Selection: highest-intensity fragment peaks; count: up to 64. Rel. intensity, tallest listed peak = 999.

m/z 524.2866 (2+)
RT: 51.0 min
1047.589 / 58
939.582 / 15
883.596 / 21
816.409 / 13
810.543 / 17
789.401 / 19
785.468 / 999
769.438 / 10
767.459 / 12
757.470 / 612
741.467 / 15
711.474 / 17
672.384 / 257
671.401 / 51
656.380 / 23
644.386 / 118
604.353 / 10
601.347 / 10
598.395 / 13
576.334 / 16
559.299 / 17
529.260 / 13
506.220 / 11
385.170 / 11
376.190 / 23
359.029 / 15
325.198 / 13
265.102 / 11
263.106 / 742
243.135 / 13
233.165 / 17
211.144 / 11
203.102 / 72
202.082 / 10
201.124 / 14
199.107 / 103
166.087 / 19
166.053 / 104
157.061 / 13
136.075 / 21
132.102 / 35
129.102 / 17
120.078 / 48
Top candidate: APRFSILPM(+15.99)
Chance of being right: 99%
Mods: oxidation on M9
Formula: C48H78N12O12S
Precursor error: +0.3 ppm
Intensity explained: 83%
Bond coverage: 5 of 8
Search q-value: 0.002
Species: Homo sapiens
Neutral mass: 1046.559 Da
What each peak is:
* 785.468 = b7
* 263.106 = y2
* 757.470 = a7
* 672.384 = b6
* 644.386 = a6
* 166.053 = y1
* 199.107 = y2-CH4SO
* 376.190 = y3
* 559.299 = b5
* 201.124 = internal-SI
* 325.198 = b3
* 767.459 = b7-H2O
* 211.144 = internal-LP
* 601.347 = internal-PRFSI

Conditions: The sample was sourced from Homo sapiens. Sample conditions: strain: C1R.B*07:02; material: B-lymphoblastoid cells; genotype: transfected with HLA-B*07:02; treatment: uninfected; extract: HLA class I peptides immunopurified with W6/32 antibody; fraction: pool 2. Protease digestion: not performed. The instrument was Q Exactive.